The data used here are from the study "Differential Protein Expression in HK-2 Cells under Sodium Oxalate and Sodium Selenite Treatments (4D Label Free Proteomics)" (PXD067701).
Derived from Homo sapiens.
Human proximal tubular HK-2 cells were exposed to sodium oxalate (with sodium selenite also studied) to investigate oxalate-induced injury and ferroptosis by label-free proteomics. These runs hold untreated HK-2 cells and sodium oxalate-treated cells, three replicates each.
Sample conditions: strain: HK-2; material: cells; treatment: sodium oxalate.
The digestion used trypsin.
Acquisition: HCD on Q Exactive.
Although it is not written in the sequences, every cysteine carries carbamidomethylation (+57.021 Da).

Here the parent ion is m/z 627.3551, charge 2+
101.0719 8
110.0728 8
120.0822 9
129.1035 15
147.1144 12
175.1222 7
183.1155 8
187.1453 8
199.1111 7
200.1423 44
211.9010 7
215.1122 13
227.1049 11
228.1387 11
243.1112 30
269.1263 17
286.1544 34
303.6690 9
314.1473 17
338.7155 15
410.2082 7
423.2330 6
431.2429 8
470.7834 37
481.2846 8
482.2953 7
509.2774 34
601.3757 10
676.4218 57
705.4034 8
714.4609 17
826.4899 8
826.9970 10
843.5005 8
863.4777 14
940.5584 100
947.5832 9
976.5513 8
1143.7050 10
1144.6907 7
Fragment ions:
a2: 101.0719
y1: 175.1222
b4: 243.1112
a5: 286.1544
b5: 314.1473
y8 2+: 470.7834
y5: 601.3757
y6: 714.4609
y7-NH3: 826.4899
y7: 843.5005
y8: 940.5584
ID: AGGGAPEIELALR
Conf.: very strong, 99%
Theoretical neutral mass: 1252.6776 Da
Error: +14.4 ppm
Intensity explained: 42%
Bonds covered: 6 of 12
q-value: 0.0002
Protein match: T-complex protein 1 subunit delta (CCT4, P50991)
Protein positions: 423-435
Observed mass: 1252.696 Da
Peptide ends: one end was not made by the enzyme